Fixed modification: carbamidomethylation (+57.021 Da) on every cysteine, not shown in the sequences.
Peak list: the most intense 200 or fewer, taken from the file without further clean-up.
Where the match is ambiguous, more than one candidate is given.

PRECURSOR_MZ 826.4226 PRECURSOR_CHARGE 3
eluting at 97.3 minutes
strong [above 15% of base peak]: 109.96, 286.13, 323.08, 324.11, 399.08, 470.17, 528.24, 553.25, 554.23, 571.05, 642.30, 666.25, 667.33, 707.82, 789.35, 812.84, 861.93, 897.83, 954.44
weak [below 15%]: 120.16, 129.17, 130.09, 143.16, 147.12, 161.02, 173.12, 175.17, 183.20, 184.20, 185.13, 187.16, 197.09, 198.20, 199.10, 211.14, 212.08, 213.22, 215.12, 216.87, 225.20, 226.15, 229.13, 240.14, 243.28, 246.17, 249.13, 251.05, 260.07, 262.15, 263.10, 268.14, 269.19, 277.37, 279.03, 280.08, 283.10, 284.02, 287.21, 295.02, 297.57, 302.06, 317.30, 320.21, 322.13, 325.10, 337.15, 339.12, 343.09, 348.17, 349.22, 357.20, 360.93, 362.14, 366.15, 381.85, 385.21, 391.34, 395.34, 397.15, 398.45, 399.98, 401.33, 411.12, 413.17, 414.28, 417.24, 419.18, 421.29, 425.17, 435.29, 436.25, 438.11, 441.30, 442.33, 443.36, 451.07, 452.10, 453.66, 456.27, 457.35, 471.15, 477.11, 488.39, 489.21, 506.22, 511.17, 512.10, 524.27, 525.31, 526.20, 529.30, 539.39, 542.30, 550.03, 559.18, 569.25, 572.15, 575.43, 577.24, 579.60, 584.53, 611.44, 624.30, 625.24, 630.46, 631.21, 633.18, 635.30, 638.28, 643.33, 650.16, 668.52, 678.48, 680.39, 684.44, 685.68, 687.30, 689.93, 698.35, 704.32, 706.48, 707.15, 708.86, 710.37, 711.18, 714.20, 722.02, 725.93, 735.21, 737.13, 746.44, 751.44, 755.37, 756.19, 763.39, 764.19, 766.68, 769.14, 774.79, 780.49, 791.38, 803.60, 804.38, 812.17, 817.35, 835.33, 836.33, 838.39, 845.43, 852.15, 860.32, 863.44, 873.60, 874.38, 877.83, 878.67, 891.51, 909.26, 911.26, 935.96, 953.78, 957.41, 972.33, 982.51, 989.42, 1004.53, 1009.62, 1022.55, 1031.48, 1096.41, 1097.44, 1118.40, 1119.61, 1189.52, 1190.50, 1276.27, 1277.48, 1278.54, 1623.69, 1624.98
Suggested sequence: [-17.0265]-QVGMATLAVPIHSAEEAFNPNAVK
Posterior probability: 99%
PTMs: cyclisation to pyroglutamate on the N-terminus; Formula: C110H173N29O34S; Calculated mass: 2476.2420 Da; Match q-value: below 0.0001; Order not shown by the fragments: Q1-V2, H12-S13, P20-A22
Assignments: y1 +K 147.12; y2 +V 246.17; y5 +PNA 528.24; y6 +N 642.30; y7 +F 789.35; y8 +A 860.32; y9 +E 989.42; y10 +E 1118.40; y11 +A 1189.52; y13 2+ +HS 707.82; y14 2+ +I 764.19; y15 +P 1623.69; y15 2+ 812.84; y16 2+ +V 861.93; y17 2+ +A 897.83; y18 2+ +L 954.44; b2 +[-17.0265]-QV 211.14; b3 +G 268.14; b4 +M 399.08; b5 +A 470.17; b6 +T 571.05; b6 2+ 286.13; b8 +LA 755.37; y13-H2O 2+ 698.35; b3-NH3 251.05; b5-H2O 452.10; b6-H2O 553.25; b7-H2O 666.25; imm(H) 109.96; imm(F) 120.16; b4 M+1 399.98; b5 M+1 471.15; b6-H2O M+1 554.23; b6 M+1 572.15; y6 M+1 643.33; b8 M+1 756.19

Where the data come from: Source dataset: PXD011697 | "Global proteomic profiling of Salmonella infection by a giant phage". The sample was sourced from Salmonella phage SPN3US. Sample conditions: material: cells; medium: M9CA medium with glucose. Digestion enzyme: trypsin. Mass spectrometer: Orbitrap Fusion Lumos. Fragment tolerance: 0.5 m/z.